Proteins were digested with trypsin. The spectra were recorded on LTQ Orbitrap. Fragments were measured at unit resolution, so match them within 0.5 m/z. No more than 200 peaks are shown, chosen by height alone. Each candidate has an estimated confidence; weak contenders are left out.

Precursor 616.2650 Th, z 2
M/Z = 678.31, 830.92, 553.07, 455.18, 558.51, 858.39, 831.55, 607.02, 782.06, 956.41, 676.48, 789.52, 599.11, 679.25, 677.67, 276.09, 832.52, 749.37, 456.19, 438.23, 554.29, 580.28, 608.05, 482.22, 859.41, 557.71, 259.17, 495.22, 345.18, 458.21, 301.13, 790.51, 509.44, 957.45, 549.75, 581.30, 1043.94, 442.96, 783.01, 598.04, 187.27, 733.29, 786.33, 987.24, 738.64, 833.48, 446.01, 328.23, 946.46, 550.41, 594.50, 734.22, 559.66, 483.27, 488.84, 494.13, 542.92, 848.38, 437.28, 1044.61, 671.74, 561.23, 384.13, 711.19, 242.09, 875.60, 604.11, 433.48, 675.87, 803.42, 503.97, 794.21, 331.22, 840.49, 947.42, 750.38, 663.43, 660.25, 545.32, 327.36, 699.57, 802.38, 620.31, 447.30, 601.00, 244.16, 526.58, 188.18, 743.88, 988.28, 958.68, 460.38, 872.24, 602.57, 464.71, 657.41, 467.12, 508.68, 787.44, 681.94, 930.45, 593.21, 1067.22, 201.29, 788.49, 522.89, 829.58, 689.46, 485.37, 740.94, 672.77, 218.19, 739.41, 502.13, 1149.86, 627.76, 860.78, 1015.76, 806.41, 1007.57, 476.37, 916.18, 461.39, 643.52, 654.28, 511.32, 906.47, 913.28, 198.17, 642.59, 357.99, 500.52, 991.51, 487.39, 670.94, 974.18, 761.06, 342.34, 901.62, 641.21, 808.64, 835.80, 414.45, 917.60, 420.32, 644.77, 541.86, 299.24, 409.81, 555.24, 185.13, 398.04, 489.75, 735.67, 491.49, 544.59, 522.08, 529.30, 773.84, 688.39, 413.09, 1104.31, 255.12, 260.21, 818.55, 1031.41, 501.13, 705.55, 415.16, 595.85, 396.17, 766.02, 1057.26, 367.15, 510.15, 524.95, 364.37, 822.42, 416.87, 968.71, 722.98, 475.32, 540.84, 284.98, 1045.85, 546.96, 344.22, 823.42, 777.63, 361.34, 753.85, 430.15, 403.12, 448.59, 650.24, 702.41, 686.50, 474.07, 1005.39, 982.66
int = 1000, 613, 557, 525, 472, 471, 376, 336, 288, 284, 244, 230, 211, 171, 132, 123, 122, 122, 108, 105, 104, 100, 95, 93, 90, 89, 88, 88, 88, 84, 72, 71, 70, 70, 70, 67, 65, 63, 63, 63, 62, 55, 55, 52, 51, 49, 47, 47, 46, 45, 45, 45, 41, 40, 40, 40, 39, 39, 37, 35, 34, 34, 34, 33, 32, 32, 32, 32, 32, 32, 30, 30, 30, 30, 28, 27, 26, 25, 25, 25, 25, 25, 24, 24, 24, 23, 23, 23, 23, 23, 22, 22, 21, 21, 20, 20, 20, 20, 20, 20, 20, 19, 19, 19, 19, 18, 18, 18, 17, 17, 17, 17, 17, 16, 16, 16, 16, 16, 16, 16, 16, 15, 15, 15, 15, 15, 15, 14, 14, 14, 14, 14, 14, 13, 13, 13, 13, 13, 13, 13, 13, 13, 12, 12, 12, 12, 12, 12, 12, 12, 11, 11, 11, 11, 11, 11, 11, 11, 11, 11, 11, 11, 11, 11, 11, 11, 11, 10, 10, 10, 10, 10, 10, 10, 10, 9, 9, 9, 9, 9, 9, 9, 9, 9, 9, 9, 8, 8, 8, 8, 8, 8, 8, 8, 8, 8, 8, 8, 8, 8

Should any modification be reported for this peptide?
Yes, the following: phosphorylation on S3.

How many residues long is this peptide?
Residue count: 10.

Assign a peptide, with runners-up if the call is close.
FQS(+79.97)LDDDLAK
Chance of being right: 99%
Could also be: none

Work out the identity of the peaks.
| m/z | ion |
|---|---|
| 331.22 | y_3 |
| 676.48 | y_6 |
| 789.52 | y_7 |
| 956.41 | y_8 |
| 276.09 | b_2 |
| 786.33 | b_6 |
| 858.39 | y_8-H3PO4 |
| 259.17 | b_2-NH3 |
| 345.18 | b_3-H3PO4 |
| 458.21 | b_4-H3PO4 |
| 803.42 | b_7-H3PO4 |
| 607.02 | precursor-H2O²⁺ |
| 677.67 | y_6 isotope |
| 787.44 | b_6 isotope |
| 790.51 | y_7 isotope |
| 859.41 | y_8-H3PO4 isotope |
| 957.45 | y_8 isotope |

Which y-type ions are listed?
y3, y6, y7 and y8.

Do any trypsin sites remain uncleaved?
There are none.

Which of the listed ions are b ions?
b2 and b6.

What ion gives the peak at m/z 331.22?
The annotation at m/z 331.22 is y_3, which stands for the last 3 residues (LAK), charge 1+.